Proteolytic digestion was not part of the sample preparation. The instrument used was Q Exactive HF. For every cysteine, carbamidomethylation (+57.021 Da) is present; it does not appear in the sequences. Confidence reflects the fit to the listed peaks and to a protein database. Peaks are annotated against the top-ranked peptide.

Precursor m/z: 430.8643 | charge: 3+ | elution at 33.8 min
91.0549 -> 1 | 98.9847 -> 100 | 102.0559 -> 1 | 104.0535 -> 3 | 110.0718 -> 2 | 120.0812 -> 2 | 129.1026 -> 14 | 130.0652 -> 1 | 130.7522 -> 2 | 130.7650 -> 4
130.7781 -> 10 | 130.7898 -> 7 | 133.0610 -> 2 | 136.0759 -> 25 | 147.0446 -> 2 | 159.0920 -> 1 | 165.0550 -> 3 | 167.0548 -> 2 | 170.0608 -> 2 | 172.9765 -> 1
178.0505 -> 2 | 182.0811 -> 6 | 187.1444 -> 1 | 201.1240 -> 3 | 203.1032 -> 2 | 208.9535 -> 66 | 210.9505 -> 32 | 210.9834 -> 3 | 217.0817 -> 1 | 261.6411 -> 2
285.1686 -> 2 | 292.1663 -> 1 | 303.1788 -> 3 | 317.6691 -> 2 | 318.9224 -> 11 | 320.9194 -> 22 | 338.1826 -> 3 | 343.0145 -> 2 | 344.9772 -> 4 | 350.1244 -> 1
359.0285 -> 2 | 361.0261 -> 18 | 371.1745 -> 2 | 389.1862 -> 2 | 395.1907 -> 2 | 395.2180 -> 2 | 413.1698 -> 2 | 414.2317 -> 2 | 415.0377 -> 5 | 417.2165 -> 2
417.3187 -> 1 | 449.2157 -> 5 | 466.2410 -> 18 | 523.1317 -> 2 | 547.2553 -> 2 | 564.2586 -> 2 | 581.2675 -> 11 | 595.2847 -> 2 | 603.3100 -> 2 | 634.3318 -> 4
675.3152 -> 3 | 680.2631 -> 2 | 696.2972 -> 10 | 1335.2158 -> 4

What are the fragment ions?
{"104.0535": "imm. M", "136.0759": "imm. Y", "182.0811": "y_1", "203.1032": "b_3-18^2", "292.1663": "b_2", "338.1826": "y_2", "395.2180": "a_3", "413.1698": "b_7^2", "449.2157": "y_3-17", "466.2410": "y_3", "564.2586": "y_9^2", "581.2675": "y_4", "595.2847": "b_5", "696.2972": "y_5"}

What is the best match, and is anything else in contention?
YKMTADDQRY, probability 0.99

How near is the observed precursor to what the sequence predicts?
The calculated m/z equals 430.8643; accordingly, the error equals 0.0 ppm.

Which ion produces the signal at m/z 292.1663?
mz=292.1663; ion=b_2; description=the first 2 residues (YK), charge 1+

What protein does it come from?
PMS1 protein homolog 1 (PMS1, P54277), residues 793 to 802.

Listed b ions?
b2, b5 and b7.